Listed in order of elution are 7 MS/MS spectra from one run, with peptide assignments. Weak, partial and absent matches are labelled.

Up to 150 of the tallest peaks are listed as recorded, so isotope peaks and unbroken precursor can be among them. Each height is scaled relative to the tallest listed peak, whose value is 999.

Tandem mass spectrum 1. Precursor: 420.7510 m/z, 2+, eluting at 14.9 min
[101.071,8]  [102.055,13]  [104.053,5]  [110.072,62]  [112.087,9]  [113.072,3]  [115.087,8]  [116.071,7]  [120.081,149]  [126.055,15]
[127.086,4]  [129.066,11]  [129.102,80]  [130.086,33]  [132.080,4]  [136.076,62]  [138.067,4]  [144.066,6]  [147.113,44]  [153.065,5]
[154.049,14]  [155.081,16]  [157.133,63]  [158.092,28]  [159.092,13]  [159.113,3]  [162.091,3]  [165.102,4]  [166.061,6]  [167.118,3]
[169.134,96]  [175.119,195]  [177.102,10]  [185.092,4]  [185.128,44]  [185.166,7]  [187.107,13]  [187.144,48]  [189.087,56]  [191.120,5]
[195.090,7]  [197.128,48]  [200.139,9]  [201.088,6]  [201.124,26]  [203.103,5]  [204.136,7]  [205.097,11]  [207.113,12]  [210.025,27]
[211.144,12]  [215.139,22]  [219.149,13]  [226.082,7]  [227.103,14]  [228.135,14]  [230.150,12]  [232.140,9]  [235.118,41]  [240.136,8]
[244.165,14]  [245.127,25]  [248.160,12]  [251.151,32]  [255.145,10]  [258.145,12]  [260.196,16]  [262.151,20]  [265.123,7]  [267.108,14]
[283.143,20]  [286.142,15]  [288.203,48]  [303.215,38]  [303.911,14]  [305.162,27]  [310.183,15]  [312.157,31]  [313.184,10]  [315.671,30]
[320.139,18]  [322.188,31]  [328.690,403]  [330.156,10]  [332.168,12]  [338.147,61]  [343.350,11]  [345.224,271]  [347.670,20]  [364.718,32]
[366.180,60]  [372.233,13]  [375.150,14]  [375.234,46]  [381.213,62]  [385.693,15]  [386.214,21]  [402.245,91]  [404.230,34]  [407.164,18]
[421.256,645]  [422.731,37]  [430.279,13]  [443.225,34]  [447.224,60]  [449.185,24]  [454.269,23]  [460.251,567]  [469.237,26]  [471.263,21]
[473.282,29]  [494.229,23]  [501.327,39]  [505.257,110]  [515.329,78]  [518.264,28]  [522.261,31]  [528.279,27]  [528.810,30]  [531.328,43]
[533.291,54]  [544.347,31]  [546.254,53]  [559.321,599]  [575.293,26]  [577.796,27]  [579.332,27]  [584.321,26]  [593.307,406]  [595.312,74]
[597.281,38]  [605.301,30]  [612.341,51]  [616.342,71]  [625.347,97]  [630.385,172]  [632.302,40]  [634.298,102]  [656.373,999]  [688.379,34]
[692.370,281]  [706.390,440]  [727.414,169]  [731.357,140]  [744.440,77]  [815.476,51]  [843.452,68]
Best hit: IAPVN[Deamidated]GIR
ID confidence: 0.99
Elemental formula: C37H65N11O11
Share of listed intensity explained: 39%
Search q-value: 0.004
From protein: HTH La-type RNA-binding domain-containing protein (PPAR00522_LOCUS3553, A0A7S0YBD1)
Precursor neutral mass: 839.487 Da
Matched peaks: 112.087 (imm R-NH3); 157.133 (a2); 158.092 (y1-NH3); 167.118 (b2-H2O); 169.134 (PV-CO internal); 175.119 (y1); 185.128 (b2); 197.128 (PV internal); 286.142 (N[Deamidated]GI internal); 288.203 (y2); 312.157 (PVN[Deamidated] internal); 328.690 (y6^2+); 345.224 (y3); 443.225 (y4-NH3); 460.251 (y4); 559.321 (y5); 656.373 (y6); 727.414 (y7)

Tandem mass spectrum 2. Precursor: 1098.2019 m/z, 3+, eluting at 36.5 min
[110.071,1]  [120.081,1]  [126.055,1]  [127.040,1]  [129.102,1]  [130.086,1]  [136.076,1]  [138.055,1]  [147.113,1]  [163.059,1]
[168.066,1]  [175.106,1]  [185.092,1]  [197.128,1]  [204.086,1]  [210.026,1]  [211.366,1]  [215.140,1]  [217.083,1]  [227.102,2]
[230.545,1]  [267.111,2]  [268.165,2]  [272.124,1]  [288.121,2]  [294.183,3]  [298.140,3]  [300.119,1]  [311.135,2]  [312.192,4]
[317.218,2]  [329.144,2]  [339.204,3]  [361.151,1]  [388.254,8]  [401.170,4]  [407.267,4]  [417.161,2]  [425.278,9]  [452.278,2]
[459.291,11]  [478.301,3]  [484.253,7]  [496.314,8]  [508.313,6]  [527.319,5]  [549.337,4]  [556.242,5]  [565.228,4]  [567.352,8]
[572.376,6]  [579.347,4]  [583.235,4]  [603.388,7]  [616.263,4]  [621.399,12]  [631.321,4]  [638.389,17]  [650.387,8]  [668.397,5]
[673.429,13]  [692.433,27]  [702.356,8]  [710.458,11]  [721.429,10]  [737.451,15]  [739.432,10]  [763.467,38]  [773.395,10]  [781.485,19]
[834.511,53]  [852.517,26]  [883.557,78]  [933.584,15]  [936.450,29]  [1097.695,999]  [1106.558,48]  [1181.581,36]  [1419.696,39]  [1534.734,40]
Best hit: TTSEAEQAIN[Deamidated]GLKAETIDGQQGLYAAFHEAK
ID confidence: 0.90
Elemental formula: C142H222N38O52
Share of listed intensity explained: 14%
Precursor neutral mass: 3291.584 Da
Matched peaks: 110.071 (imm H); 120.081 (imm F); 129.102 (y1-H2O); 130.086 (y1-NH3); 136.076 (imm Y); 147.113 (y1); 175.106 (a2); 185.092 (b2-H2O); 272.124 (b3-H2O); 288.121 (SEA internal); 311.135 (AEQ-H2O internal); 329.144 (AEQ internal); 401.170 (b4-H2O); 417.161 (SEAE internal); 484.253 (y4); 631.321 (y5); 702.356 (y6); 773.395 (y7); 936.450 (y8); 1106.558 (y10); 1181.581 (y22^2+); 1419.696 (y13); 1534.734 (y14)

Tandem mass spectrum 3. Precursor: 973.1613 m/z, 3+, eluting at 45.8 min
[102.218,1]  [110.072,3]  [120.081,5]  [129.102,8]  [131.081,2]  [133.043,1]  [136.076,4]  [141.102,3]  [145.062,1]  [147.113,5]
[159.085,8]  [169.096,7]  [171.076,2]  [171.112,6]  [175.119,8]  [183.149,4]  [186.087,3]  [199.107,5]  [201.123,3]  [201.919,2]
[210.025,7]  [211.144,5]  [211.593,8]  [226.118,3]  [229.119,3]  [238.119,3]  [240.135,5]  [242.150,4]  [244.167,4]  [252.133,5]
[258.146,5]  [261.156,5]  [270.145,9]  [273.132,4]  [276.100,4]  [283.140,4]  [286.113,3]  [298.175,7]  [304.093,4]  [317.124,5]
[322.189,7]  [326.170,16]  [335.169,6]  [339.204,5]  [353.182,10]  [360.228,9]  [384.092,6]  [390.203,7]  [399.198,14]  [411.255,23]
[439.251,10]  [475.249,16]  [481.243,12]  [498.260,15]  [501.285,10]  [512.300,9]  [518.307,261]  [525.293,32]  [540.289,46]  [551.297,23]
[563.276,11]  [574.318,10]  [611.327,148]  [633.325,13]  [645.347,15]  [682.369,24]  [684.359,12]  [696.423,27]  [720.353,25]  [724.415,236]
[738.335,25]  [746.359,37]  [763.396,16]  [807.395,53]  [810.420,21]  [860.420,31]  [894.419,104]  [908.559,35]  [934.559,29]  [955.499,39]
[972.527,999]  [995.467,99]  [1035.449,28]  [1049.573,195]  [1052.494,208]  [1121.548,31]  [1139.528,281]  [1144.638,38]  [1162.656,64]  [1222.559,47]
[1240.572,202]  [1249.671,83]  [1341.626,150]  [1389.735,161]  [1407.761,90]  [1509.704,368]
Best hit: LAAFHALPIDLSGTPATTSGTSSSDPVFR as its M+1 isotope
ID confidence: 0.99
Elemental formula: C129H202N34O43
Share of listed intensity explained: 67%
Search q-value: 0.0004
From protein: ethanolamine kinase (PPAR00522_LOCUS21396, A0A7S0VNF9)
Precursor neutral mass: 2916.462 Da (M+1 peak)
Matched peaks: 110.072 (imm H); 120.081 (imm F); 141.102 (PA-CO internal); 145.062 (SG internal); 169.096 (PA internal); 171.112 (TP-CO internal); 175.119 (y1); 183.149 (LP-CO internal); 199.107 (TP internal); 201.123 (LS internal); 211.144 (LP internal); 229.119 (ID internal); 240.135 (LSG-H2O internal); 252.133 (TPA-H2O internal); 258.146 (LSG internal); 270.145 (TPA internal); 322.189 (y2); 326.170 (PID internal); 439.251 (LPID internal); 501.285 (y4-NH3); 518.307 (y4); 525.293 (b10^2+); 540.289 (b5); 611.327 (b6); 633.325 (y5); 720.353 (y6); 724.415 (b7); 746.359 (y15-H2O^2+); 807.395 (y7); 894.419 (y8); 934.559 (b9); 995.467 (y9); 1035.449 (y10-NH3); 1049.573 (b10); 1052.494 (y10); 1139.528 (y11); 1144.638 (b11-H2O); 1162.656 (b11); 1222.559 (y12-H2O); 1240.572 (y12); 1249.671 (b12); 1341.626 (y13); 1389.735 (b14-H2O); 1407.761 (b14); 1509.704 (y15)

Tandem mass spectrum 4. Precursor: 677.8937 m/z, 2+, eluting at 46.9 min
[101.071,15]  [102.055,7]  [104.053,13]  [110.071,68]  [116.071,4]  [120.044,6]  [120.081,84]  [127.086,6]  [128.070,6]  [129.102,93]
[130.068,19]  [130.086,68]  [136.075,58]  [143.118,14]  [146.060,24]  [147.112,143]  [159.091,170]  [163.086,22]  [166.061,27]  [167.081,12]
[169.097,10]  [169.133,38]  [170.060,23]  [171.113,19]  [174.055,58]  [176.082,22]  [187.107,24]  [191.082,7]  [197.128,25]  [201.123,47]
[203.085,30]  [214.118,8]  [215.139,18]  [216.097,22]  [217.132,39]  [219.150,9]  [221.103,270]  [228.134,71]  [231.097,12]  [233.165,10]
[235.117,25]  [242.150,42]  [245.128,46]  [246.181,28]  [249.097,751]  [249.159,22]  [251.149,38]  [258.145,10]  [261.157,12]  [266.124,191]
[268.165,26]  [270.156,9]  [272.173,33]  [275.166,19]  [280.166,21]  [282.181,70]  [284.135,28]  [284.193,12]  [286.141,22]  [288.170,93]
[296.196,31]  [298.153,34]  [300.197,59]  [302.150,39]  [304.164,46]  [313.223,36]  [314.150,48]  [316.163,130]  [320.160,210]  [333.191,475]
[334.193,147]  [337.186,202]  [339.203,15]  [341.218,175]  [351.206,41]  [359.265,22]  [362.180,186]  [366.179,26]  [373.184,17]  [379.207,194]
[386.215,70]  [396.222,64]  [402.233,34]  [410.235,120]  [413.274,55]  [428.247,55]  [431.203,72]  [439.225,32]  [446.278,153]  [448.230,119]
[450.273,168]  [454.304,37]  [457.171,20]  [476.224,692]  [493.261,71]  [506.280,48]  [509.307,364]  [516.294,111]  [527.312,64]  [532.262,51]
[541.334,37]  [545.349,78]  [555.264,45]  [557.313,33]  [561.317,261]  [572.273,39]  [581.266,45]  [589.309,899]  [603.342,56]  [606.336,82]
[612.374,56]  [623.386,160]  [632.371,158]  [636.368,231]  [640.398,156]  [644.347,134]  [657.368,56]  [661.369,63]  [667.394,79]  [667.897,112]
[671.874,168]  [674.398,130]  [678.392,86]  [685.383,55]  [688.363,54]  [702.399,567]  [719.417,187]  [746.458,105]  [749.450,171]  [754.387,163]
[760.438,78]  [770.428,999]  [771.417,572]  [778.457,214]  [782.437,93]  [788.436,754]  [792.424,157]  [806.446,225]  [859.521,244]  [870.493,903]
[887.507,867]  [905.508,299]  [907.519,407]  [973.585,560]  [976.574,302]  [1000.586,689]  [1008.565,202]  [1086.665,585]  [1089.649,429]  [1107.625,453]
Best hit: QHLNLLSVIW[Trp->Kynurenin]K
ID confidence: 0.90
Elemental formula: C63H103N17O16
Share of listed intensity explained: 46%
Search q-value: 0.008
From protein: Alpha-1,4 glucan phosphorylase (PPAR00522_LOCUS10682, A0A7S0V133)
Precursor neutral mass: 1353.773 Da
Matched peaks: 101.071 (a1); 110.071 (imm H); 129.102 (y1-H2O); 130.086 (y1-NH3); 147.112 (y1); 159.091 (imm W); 169.097 (SV-H2O internal); 187.107 (SV internal); 201.123 (LS internal); 228.134 (LN internal); 249.097 (b2-NH3); 251.149 (HL internal); 266.124 (b2); 304.164 (IW[Trp->Kynurenin] internal); 320.160 (y2-NH3); 337.186 (y2); 341.218 (LNL internal); 351.206 (b6-H2O^2+); 362.180 (b3-NH3); 379.207 (b3); 413.274 (LLSV internal); 428.247 (NLLS internal); 450.273 (y3); 454.304 (LNLL internal); 476.224 (b4-NH3); 589.309 (b5-NH3); 606.336 (b5); 636.368 (y5); 702.399 (b6-NH3); 719.417 (b6); 749.450 (y6); 778.457 (a7); 788.436 (b7-H2O); 806.446 (b7); 887.507 (b8-H2O); 905.508 (b8); 976.574 (y8); 1000.586 (b9-H2O); 1089.649 (y9)

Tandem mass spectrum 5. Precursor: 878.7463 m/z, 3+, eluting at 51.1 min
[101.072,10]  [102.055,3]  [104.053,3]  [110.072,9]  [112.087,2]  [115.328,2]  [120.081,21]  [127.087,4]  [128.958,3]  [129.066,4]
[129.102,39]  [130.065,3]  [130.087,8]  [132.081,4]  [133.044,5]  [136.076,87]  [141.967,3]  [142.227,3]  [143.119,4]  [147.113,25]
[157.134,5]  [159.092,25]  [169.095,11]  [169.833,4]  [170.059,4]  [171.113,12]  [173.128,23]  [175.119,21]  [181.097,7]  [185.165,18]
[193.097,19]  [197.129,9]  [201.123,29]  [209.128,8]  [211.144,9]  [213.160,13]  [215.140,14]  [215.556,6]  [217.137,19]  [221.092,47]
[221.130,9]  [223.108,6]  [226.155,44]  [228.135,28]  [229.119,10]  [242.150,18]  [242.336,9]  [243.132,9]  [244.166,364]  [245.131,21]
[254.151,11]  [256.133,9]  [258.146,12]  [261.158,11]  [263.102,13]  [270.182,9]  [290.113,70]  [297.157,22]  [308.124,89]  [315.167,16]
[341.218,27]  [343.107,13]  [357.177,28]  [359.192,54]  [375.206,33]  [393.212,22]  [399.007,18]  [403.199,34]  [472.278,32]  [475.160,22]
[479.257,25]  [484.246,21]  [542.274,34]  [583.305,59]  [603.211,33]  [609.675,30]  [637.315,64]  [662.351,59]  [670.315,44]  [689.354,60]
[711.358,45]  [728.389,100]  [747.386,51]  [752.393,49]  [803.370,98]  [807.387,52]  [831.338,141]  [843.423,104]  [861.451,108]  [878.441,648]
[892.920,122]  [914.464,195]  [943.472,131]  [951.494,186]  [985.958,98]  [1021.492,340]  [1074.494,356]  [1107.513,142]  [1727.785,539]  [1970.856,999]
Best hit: none found
Precursor neutral mass: 2633.217 Da

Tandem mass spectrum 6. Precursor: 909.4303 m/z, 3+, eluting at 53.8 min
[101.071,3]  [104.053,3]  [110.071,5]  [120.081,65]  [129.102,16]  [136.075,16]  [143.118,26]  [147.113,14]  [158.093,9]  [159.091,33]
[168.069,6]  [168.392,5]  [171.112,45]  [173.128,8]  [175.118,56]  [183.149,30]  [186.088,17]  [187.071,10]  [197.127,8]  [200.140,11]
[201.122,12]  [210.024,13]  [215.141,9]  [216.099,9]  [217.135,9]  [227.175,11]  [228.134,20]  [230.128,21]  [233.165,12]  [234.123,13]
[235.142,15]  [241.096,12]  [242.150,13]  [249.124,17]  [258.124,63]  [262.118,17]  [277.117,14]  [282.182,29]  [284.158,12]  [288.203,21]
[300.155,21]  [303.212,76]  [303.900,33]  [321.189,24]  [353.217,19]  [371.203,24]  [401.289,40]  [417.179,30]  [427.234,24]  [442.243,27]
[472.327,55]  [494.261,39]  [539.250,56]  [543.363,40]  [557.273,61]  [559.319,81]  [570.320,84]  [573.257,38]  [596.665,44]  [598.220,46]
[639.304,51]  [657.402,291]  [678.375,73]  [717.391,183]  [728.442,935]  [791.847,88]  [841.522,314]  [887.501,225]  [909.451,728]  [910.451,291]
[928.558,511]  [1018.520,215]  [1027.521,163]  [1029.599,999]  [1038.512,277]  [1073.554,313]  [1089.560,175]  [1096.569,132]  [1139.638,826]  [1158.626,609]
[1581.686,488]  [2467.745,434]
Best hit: WALADAGDGM[Oxidation]DDANFETSIANAAILR as its M+2 isotope
ID confidence: 0.95
Elemental formula: C116H178N32O42S
Share of listed intensity explained: 44%
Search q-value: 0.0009
From protein: leucine--tRNA ligase (PPAR00522_LOCUS6220, A0A7S0UUZ6)
Precursor neutral mass: 2725.269 Da (M+2 peak)
Matched peaks: 104.053 (imm M); 120.081 (imm F); 158.093 (y1-NH3); 159.091 (imm W); 173.128 (SI-CO internal); 175.118 (y1); 186.088 (AN internal); 187.071 (AD internal); 201.122 (SI internal); 227.175 (IL internal); 230.128 (a2); 234.123 (NF-CO internal); 249.124 (FE-CO internal); 258.124 (b2); 262.118 (NF internal); 277.117 (FE internal); 288.203 (y2); 300.155 (LAD internal); 371.203 (b3); 401.289 (y3); 442.243 (b4); 472.327 (y4); 539.250 (b5-H2O); 543.363 (y5); 557.273 (b5); 657.402 (y6); 728.442 (y7); 841.522 (y8); 928.558 (y9); 1029.599 (y10); 1158.626 (y11)

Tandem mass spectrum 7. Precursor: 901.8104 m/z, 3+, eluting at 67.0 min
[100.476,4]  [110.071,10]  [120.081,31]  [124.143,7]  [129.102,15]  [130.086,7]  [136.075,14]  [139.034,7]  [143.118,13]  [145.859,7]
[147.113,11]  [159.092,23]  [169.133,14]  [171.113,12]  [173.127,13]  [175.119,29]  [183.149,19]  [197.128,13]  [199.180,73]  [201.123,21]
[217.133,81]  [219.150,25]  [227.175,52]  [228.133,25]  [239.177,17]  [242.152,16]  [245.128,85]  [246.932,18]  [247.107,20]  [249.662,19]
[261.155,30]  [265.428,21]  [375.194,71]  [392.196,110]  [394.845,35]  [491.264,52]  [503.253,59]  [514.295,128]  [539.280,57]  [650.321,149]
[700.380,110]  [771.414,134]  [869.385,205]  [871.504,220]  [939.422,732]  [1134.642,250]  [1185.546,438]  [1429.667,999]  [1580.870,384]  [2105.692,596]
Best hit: IIATATYTVGLGLPFFVAW[Dioxidation]FQNNK
ID confidence: 0.40
Close rivals: none of these (confidence 0.60)
Precursor neutral mass: 2702.409 Da
Matched peaks: 120.081 (imm F); 129.102 (y1-H2O); 130.086 (y1-NH3); 136.075 (imm Y); 143.118 (GL-CO internal); 147.113 (y1); 159.092 (imm W); 171.113 (GL internal); 173.127 (TV-CO internal); 199.180 (a2); 201.123 (TV internal); 217.133 (PF-CO internal); 227.175 (b2); 228.133 (GLG internal); 245.128 (PF internal); 261.155 (y2); 375.194 (y3); 392.196 (PFF internal); 491.264 (PFFV internal); 503.253 (y4); 650.321 (y5); 939.422 (y7); 1185.546 (y9); 1429.667 (y11)

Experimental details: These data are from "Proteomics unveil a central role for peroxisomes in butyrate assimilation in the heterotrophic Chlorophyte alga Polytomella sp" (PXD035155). The biological source of the sample is Polytomella sp. SAG 198.80. Sample details: strain: SAG 198.80; material: cells; medium: HBP medium with butyrate (1 gC/L); time: exponential growth phase. The protease here was trypsin. Acquired on Q Exactive HF.